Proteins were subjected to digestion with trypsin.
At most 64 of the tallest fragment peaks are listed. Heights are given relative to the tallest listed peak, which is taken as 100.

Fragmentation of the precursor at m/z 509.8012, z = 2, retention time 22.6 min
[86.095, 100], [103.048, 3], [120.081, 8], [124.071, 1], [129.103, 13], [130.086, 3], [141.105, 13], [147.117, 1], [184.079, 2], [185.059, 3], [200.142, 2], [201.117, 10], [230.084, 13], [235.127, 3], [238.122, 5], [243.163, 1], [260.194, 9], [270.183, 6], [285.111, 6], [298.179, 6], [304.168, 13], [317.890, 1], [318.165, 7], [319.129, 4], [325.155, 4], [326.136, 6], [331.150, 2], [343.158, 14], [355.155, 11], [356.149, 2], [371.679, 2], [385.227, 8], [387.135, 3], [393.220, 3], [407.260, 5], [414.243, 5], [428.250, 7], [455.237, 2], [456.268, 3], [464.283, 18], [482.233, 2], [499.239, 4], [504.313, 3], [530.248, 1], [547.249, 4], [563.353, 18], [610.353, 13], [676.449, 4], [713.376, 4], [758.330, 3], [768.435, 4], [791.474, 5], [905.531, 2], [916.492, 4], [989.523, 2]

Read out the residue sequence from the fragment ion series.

The precursor ion at m/z 509.8012 carries charge 2+, so its neutral mass is 1017.588 Da.

y-ion series, C-terminus onward, starting at 19.018 (water plus a proton):
y1 147.117: +128.099 = K
y2 260.194: +113.077 = L/I
y3 407.260: +147.066 = F
y4 464.283: +57.023 = G
y5 563.353: +99.070 = V
y6 676.449: +113.096 = L/I
y7 791.474: +115.025 = D
y8 905.531: +114.057 = N
Delta (MH+ - last y): 113.06 = L/I

The peptide assignment is INDIVGFLK, for which the calculated mass is 1017.586 Da. The mass differences alone cannot distinguish L from I.

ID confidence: 99%
Fragment annotation: imm. L/I at 86.095 | imm. F at 120.081 | y1-H2O at 129.103 | y1-NH3 at 130.086 | y1 at 147.117 | a2 at 200.142 | y2-NH3 at 243.163 | y2 at 260.194 | int. IVG at 270.183 | int. VGF at 304.168 | b3-H2O at 325.155 | b3-NH3 at 326.136 | b3 at 343.158 | y3 at 407.260 | y4 at 464.283 | y5 at 563.353 | y6 at 676.449 | y7 at 791.474 | y8 at 905.531